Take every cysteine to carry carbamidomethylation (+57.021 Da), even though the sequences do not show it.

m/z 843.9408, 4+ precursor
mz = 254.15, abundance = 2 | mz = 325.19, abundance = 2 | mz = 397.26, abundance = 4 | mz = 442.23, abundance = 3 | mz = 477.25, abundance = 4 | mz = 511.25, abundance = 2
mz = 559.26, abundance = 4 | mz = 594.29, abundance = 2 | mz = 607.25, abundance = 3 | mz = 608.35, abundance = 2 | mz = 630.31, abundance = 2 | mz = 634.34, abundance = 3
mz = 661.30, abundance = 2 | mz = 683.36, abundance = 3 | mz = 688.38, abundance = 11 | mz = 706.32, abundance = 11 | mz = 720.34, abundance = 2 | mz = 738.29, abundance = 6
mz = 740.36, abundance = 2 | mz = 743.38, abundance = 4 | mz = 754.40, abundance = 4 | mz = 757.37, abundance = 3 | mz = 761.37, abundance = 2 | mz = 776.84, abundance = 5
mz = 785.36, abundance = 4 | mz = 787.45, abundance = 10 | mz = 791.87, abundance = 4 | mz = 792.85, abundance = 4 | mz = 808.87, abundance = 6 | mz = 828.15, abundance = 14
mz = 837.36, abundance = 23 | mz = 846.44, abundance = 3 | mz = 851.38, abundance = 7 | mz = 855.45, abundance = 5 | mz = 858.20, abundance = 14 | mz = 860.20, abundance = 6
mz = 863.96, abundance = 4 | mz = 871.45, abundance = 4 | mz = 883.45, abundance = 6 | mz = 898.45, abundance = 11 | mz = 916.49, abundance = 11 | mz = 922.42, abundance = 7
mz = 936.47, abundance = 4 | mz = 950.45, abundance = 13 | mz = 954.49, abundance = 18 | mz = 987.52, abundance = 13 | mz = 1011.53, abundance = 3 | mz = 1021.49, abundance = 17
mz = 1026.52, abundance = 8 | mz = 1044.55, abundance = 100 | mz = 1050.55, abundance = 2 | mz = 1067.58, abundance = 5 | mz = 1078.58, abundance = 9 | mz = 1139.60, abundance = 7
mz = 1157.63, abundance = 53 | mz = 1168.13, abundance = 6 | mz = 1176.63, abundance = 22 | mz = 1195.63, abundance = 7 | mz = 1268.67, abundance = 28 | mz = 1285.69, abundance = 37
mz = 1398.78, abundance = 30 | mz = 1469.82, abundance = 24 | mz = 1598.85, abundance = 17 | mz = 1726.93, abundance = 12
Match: VAMQEFMIAPVGASTIQEAIQIGAEVYQHLK, 99%
PTMs: none
Monoisotopic mass: 3371.7258 Da
Precursor error: +2.5 ppm
Matched intensity: 68%
Order not fixed by the main ion series: V1-E5, P10-V11, G12-I16, Y27-Q28, H29-K31
Peak assignments: 254.15 is int. PVG; 325.19 is int. APVG; 397.26 is y(3); 442.23 is int. IQEA; 559.26 is b(5); 634.34 is y(11)-H2O²⁺; 688.38 is y(5); 706.32 is b(6); 787.45 is y(6); 837.36 is b(7); 855.45 is y(15)-NH3²⁺; 863.96 is y(15)²⁺; 916.49 is y(7); 950.45 is b(8); 987.52 is y(8); 1021.49 is b(9); 1026.52 is y(9)-H2O; 1044.55 is y(9); 1078.58 is y(20)²⁺; 1157.63 is y(10); 1168.13 is y(22)-NH3²⁺; 1176.63 is y(22)²⁺; 1285.69 is y(11); 1398.78 is y(12); 1469.82 is y(13); 1598.85 is y(14); 1726.93 is y(15)

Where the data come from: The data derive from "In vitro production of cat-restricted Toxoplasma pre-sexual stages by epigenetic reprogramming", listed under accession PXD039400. Organisms in this study: Homo sapiens and Toxoplasma gondii RH. Experimental condition: strain: RH AP2XII-1 mAID / AP2XI-2 mAID; material: infected human foreskin fibroblast cells; genotype: AP2XII-1 and AP2XI-2 conditional double knockdown (auxin-inducible degron); treatment: indole-3-acetic acid (AP2 depletion); time: 48 h; medium: DMEM with 10% fetal bovine serum. Proteolytic enzyme: trypsin. Tandem mass spectra were obtained on Q Exactive HF.